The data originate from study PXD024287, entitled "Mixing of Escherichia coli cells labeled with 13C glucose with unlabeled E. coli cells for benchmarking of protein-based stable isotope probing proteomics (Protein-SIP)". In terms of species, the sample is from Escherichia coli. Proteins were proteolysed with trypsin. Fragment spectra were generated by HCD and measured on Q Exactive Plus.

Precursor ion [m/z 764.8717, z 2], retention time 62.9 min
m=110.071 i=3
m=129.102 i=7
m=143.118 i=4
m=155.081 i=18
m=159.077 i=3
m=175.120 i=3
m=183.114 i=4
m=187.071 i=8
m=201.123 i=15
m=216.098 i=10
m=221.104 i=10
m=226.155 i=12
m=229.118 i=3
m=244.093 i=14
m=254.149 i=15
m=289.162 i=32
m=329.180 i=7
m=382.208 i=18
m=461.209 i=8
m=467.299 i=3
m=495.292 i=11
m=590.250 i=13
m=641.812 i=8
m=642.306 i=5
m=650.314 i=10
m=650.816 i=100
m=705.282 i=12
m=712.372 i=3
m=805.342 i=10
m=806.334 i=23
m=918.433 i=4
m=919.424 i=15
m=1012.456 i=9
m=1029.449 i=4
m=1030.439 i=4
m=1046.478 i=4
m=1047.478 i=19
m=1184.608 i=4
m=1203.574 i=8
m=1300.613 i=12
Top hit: EVPGVQLTNEGDNR picked at isotope +1
P(correct): 90%
Runners-up: none
Mods: none
Explained intensity: 60%
Bond coverage: 8 of 13
Order not fixed by the main ion series: E1-V2, P3-V5, T8-N9, G11-D12
Marked peaks:
* 175.120 = y1
* 201.123 = a2
* 229.118 = b2
* 254.149 = int VPG
* 289.162 = y2
* 329.180 = int LTN
* 382.208 = int PGVQ
* 461.209 = y4
* 495.292 = int PGVQL
* 590.250 = y5
* 641.812 = y12-NH3 2+
* 650.314 = y12 2+
* 650.816 = y12 2+ isotope
* 805.342 = y7
* 918.433 = y8
* 1029.449 = y9-NH3
* 1046.478 = y9
* 1047.478 = y9 isotope